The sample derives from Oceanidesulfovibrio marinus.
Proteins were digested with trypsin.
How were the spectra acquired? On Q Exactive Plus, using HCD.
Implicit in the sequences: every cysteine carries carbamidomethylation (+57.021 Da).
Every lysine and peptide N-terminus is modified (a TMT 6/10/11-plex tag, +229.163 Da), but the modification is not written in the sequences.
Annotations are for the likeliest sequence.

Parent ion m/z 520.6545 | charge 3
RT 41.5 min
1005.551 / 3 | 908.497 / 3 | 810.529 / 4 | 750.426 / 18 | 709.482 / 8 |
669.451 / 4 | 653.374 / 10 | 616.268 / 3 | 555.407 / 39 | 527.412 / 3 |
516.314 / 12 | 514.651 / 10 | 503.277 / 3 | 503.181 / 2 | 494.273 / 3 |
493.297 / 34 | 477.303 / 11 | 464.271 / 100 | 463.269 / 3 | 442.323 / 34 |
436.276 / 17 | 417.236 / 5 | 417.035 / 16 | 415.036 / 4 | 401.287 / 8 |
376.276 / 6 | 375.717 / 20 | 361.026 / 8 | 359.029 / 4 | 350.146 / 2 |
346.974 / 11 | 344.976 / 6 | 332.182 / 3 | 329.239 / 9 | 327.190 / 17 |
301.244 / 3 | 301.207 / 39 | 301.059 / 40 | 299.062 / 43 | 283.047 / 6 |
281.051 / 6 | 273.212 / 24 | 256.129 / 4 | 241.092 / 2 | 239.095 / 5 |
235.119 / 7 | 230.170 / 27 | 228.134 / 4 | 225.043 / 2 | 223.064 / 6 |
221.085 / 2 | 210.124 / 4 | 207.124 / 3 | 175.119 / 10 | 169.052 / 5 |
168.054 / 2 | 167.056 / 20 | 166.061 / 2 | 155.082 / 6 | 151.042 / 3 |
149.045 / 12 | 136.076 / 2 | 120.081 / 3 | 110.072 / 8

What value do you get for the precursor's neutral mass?
That works out to 1558.942 Da: (m/z − 1.00728) × 3.

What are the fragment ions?
- 175.119: y1
- 401.287: y3
- 516.314: y4
- 653.374: y5
- 327.190: y5^2+
- 750.426: y6
- 375.717: y6^2+
- 908.497: y8
- 1005.551: y9
- 503.277: y9^2+
- 329.239: b1
- 442.323: b2
- 555.407: b3
- 709.482: b5
- 810.529: b6
- 417.236: y7-H2O^2+
- 494.273: y9-H2O^2+
- 301.244: a1
- 527.412: a3
- 514.651: prec-H2O^3+
- 256.129: internal-PGT
- 350.146: internal-PHD
- 110.072: H immonium
- 230.170: intact tag

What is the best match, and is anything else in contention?
VLIPGTPHDLLR
Probability correct: 0.99

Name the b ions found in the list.
b1, b2, b3, b5 and b6.